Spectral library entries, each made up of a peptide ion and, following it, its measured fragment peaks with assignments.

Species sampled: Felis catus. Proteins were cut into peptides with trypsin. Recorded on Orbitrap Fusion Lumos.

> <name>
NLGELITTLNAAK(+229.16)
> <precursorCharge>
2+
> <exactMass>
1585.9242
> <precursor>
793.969
136.075 : 119 / 183.111 : 76 / 183.148 : 102 / 187.070 : 116 GE internal
200.138 : 538 a2 / 228.133 : 679 b2 / 230.169 : 1000 whole tag / 243.133 : 70 EL internal
285.154 : 192 b3 / 298.175 : 89 / 300.154 : 379 LGE internal / 310.138 : 88
315.258 : 197 / 343.252 : 235 / 376.274 : 754 y1 / 386.201 : 136 a4
397.168 : 94 b4-NH3 / 413.236 : 113 LGEL internal / 414.196 : 386 b4 / 414.289 : 254
447.310 : 489 y2 / 482.258 : 141 / 489.358 : 80 / 499.285 : 90 a5
507.313 : 179 / 510.254 : 109 b5-NH3 / 518.347 : 314 y3 / 525.318 : 123
527.278 : 131 b5 / 560.839 : 80 / 577.350 : 214 / 615.358 : 83 y4-NH3
618.355 : 71 / 629.417 : 82 / 632.389 : 737 y4 / 636.354 : 218
658.403 : 73 / 681.887 : 206 / 706.393 : 226 / 735.420 : 109
745.472 : 348 y5 / 774.488 : 100 / 785.437 : 76 / 846.518 : 378 y6
853.458 : 215 / 882.487 : 162 / 911.438 : 69 / 912.451 : 99
930.545 : 77 y7-NH3 / 947.565 : 687 y7 / 948.568 : 957 / 952.524 : 126
1011.530 : 129 / 1060.647 : 254 y8 / 1061.650 : 482 / 1081.568 : 196
1173.737 : 93 y9 / 1174.605 : 80 / 1174.737 : 192 / 1245.627 : 256
1358.716 : 76 / 1360.793 : 119 / 1430.746 : 335 / 1433.750 : 142
Chance of being right: 99%

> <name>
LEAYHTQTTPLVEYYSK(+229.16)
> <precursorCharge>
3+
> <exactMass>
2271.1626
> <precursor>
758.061
110.070 : 62 imm(H) / 136.075 : 403 imm(Y) / 178.236 : 104 / 183.148 : 194 PL-CO internal
211.143 : 208 PL internal / 213.158 : 27 LV internal / 215.138 : 84 a2 / 229.117 : 80 VE internal
230.169 : 229 whole tag / 243.133 : 98 b2 / 247.107 : 29 / 265.117 : 61 EY-CO internal
293.112 : 30 EY internal / 299.060 : 28 / 299.137 : 52 YY-CO internal / 310.211 : 49 PLV internal
312.190 : 35 TPL internal / 327.132 : 29 YY internal / 359.209 : 36 / 376.274 : 333 y1
439.254 : 103 PLVE internal / 463.306 : 1000 y2 / 505.239 : 47 / 514.243 : 88 b9-H2O^2
523.249 : 33 b9^2 / 549.764 : 52 / 550.264 : 53 / 553.766 : 43
562.771 : 93 b10-H2O^2 / 571.775 : 27 b10^2 / 574.343 : 30 / 586.296 : 51 a5
608.360 : 45 y3-H2O / 614.293 : 97 b5 / 626.369 : 774 y3 / 644.380 : 60
645.383 : 244 / 684.308 : 37 / 702.320 : 33 / 704.887 : 50
715.338 : 93 b6 / 726.437 : 51 / 730.473 : 31 / 739.595 : 28
749.342 : 29 / 785.356 : 32 / 789.432 : 461 y4 / 825.387 : 39 b7-H2O
843.396 : 95 b7 / 900.464 : 78 y5-H2O / 914.393 : 33 / 918.474 : 338 y5
926.434 : 87 b8-H2O / 944.446 : 80 b8 / 983.457 : 62 / 1001.468 : 44
1009.473 : 136 / 1013.505 : 28 / 1017.541 : 115 y6 / 1027.481 : 242 b9-H2O
1045.493 : 214 b9 / 1227.667 : 50 y8 / 1255.629 : 159 b11 / 1483.730 : 59 b13
Chance of being right: 99%

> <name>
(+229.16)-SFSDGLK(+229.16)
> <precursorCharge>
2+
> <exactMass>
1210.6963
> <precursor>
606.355
110.071 : 91 / 119.568 : 35 / 133.042 : 41 / 168.428 : 35
173.148 : 54 / 175.118 : 62 / 175.156 : 83 / 176.827 : 38
178.238 : 59 / 181.760 : 37 / 186.152 : 43 / 188.159 : 75
229.166 : 55 / 230.169 : 845 whole tag / 253.954 : 38 / 279.629 : 39
283.599 : 35 / 285.136 : 37 / 289.206 : 69 a1 / 311.813 : 44
315.258 : 41 / 317.201 : 290 b1 / 329.672 : 46 / 365.236 : 52
376.274 : 451 y1 / 393.232 : 139 / 413.553 : 48 / 436.273 : 105 a2
445.259 : 191 / 464.268 : 111 b2 / 467.788 : 48 / 489.359 : 64 y2
498.424 : 44 / 506.316 : 134 / 517.252 : 54 / 546.379 : 873 y3
551.301 : 114 b3 / 575.338 : 63 / 578.465 : 45 / 591.351 : 52
597.349 : 273 precursor-H2O^2 / 653.349 : 46 / 661.406 : 111 y4 / 666.328 : 862 b4
723.348 : 160 b5 / 723.447 : 53 / 731.487 : 67 / 748.437 : 283 y5
781.410 : 70 / 785.917 : 43 / 808.438 : 89 a6 / 836.432 : 229 b6
854.444 : 89 / 869.534 : 54 / 895.504 : 249 y6 / 896.436 : 80
982.535 : 289 / 1033.489 : 71 / 1036.556 : 120 / 1039.566 : 72
1053.572 : 106 / 1054.573 : 1000 / 1057.580 : 662 / 1057.698 : 52
Chance of being right: 99%